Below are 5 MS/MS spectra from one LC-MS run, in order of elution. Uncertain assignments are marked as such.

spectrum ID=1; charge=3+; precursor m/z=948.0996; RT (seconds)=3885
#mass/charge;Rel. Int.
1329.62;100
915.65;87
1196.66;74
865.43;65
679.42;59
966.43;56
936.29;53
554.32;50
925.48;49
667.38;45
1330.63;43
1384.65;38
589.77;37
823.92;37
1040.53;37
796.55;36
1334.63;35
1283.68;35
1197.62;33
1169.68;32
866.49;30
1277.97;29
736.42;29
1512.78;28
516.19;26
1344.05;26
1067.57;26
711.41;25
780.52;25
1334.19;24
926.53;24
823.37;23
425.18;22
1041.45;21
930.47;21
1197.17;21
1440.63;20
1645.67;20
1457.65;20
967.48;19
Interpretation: unassigned

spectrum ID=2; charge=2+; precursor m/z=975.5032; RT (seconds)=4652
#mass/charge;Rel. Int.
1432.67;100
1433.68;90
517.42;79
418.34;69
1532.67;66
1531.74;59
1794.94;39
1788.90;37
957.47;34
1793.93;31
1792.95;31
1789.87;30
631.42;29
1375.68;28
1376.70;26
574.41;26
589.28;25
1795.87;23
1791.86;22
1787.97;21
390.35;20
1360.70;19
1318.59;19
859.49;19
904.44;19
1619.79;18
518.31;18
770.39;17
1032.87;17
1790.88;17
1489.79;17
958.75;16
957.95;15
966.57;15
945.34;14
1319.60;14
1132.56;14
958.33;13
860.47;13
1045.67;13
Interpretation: no confident match

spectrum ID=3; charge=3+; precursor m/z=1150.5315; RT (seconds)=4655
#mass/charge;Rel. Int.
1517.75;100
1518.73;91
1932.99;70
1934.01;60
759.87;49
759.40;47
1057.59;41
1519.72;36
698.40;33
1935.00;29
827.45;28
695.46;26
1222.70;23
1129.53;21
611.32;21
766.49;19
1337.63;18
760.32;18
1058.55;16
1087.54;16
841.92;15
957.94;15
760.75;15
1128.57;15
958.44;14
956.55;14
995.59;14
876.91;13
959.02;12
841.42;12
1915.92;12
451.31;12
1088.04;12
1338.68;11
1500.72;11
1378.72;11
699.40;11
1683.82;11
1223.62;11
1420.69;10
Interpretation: unknown

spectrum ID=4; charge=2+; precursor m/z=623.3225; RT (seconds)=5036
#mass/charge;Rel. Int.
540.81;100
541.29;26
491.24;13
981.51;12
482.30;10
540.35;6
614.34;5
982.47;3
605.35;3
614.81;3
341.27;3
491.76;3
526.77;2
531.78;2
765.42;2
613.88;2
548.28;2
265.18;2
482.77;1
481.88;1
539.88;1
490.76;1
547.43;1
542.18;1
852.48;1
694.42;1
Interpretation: no reliable match

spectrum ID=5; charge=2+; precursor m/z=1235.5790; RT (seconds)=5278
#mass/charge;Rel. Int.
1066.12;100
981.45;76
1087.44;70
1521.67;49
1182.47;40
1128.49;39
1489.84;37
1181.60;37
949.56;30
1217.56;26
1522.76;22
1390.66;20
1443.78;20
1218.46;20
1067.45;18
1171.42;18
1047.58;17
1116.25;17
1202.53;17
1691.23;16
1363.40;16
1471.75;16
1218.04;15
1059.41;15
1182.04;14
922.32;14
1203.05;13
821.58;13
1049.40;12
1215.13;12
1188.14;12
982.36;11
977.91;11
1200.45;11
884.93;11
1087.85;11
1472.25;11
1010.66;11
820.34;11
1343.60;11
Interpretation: [+304.2071]-EIGSEEPQESVPFTC[+57.0215]DWR, 60%
Fragment annotation: 981.45 y7, 1521.67 y12, 1489.84 b11, 949.56 b6, 1522.76 y12 iso1, 1390.66 b10, 1471.75 b11-H2O, 982.36 y7 iso1, 820.34 b5

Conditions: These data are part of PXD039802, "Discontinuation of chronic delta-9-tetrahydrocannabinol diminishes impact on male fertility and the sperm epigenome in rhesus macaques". Taxonomy: Macaca mulatta. Seminal fluid proteins digested on S-Trap micro with trypsin, labelled with TMTpro 18-plex in two plexes with pooled references; 2D reversed-phase fractionation (20 fractions), 140-min LC, Orbitrap Fusion SPS-MS3. The sample: run type: fraction series; material: seminal fluid; mixed conditions: pre-THC, moderate THC, heavy THC and post-discontinuation samples plus pooled reference. The peptides result from digestion with trypsin. MS/MS acquired on Orbitrap Fusion. Fragments were measured at unit resolution, so match them within 0.5 m/z.